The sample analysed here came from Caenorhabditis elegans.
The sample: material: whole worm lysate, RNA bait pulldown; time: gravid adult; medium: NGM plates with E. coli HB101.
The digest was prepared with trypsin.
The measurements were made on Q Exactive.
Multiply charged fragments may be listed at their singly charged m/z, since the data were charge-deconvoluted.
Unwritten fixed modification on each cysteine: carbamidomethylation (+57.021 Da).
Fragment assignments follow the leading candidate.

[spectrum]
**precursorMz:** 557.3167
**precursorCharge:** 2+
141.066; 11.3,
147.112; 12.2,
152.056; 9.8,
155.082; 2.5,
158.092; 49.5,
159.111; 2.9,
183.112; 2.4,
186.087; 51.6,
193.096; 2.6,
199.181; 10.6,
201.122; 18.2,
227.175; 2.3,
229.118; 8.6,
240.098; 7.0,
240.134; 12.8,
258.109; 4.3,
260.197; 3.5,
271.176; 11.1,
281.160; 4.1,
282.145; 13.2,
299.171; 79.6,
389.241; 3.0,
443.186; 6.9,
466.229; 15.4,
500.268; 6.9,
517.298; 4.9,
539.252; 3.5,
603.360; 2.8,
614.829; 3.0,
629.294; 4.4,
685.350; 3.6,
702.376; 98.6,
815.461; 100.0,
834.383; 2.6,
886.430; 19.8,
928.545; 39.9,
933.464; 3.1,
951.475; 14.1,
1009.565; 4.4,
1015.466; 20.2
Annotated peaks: [(147.112, "y1"), (260.197, "y2"), (389.241, "y3"), (517.298, "y4"), (702.376, "y6"), (815.461, "y7"), (928.545, "y8"), (186.087, "b2"), (299.171, "b3"), (500.268, "y4-17"), (685.350, "y6-17"), (281.160, "b3-18"), (282.145, "b3-17"), (158.092, "a2"), (271.176, "a3"), (199.181, "int. LI-28"), (227.175, "int. LI"), (240.098, "int. QE-18"), (258.109, "int. QE"), (443.186, "int. GQQE")]
Putative peptide: NALIGQQELK
Conf.: firm, 99%
Mods: none | Calculated mass: 1112.6190 Da | Precursor mass error: -0.1 ppm | Explained intensity: 76% | Bond coverage: 7 of 9 | From protein: rRNA-processing protein UTP23 homolog (C34E10.10, Q95QS4) | Protein positions: 174-183 | Organism: Caenorhabditis elegans | Measured neutral mass: 1112.619 Da | Stretches of unproven order: N1-A2, G5-Q6